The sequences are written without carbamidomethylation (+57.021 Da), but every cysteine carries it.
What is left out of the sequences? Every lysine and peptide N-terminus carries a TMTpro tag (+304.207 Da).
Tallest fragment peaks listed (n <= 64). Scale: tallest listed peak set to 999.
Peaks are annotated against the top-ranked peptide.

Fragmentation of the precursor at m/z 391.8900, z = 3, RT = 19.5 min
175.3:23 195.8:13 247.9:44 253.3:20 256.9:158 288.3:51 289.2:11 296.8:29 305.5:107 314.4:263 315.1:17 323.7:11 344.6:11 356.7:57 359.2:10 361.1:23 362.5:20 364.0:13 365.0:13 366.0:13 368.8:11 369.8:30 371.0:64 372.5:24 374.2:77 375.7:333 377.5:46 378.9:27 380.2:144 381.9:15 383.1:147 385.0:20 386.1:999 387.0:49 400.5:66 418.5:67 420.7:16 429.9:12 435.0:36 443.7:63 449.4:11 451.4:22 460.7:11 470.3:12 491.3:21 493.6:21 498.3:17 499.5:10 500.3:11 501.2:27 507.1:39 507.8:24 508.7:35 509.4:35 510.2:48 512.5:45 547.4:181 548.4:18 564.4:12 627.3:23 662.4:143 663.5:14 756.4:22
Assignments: {"175.3": "y1", "256.9": "y4^2", "288.3": "y2", "305.5": "y5-18^2", "314.4": "y5^2", "375.7": "y3", "378.9": "y6^2", "386.1": "precursor-18^3", "400.5": "b4^2", "418.5": "b1", "512.5": "y4", "547.4": "b2", "548.4": "b2 13C", "662.4": "b3", "663.5": "b3 13C", "756.4": "y6"}
Leading candidate: LEDHSIR, leaning; else IEDHSIR, doubtful
Neutral mass: 1172.648 Da

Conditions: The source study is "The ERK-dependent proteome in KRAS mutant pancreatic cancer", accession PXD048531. Source species: Homo sapiens. Sample details: material: cultured cells; health: pancreatic ductal adenocarcinoma (KRAS mutant); extract: total peptides (global proteome); multiplexed conditions: SCH772984 1 uM vs vehicle (DMSO), 1 h and 24 h; fraction: 8. Cleaved with trypsin. Instrument: Orbitrap Fusion Lumos, CID. Expect fragment mass errors of up to 0.5 m/z.